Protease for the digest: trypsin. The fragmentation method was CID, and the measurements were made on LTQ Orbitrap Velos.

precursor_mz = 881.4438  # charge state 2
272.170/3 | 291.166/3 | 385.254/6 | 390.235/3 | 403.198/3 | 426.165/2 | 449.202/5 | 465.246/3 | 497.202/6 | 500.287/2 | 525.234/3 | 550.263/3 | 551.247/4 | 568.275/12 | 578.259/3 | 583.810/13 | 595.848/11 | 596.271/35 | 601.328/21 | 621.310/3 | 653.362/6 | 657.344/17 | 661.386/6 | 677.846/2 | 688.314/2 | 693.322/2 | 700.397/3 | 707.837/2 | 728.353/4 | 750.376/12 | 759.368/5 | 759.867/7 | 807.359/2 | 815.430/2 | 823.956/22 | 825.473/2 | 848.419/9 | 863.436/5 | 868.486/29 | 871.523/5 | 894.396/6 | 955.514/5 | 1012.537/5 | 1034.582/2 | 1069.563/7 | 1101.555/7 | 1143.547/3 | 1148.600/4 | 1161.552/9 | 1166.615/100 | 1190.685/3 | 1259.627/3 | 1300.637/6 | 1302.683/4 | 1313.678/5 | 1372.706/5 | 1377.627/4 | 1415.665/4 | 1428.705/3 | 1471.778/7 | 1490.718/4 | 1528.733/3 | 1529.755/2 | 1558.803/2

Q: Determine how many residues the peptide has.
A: Residue count: 17.

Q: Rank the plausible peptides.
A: YVADFPGGSPAVTDLPR (99%)

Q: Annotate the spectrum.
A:
y2	272.170
y3	385.254
y5	601.328
y6	700.397
y8	868.486
y9	955.514
y10	1012.537
y11	1069.563
y12	1166.615
y12^2+	583.810
y13	1313.678
y13^2+	657.344
y14	1428.705
y15^2+	750.376
b4	449.202
b5	596.271
b6	693.322
b8	807.359
b9	894.396
b12	1161.552
b14	1377.627
b15	1490.718
y12-18	1148.600
b5-18	578.259
b12-18	1143.547
a5	568.275

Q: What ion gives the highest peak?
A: m/z 1166.615 is assigned as y12, that is, the last 12 residues (PGGSPAVTDLPR), charge 1+.

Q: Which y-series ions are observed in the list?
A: y2, y3, y5, y6, y8, y9, y10, y11, y12, y13, y14 and y15.

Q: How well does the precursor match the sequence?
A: The calculated m/z is 881.4440, so the error is -0.2 ppm.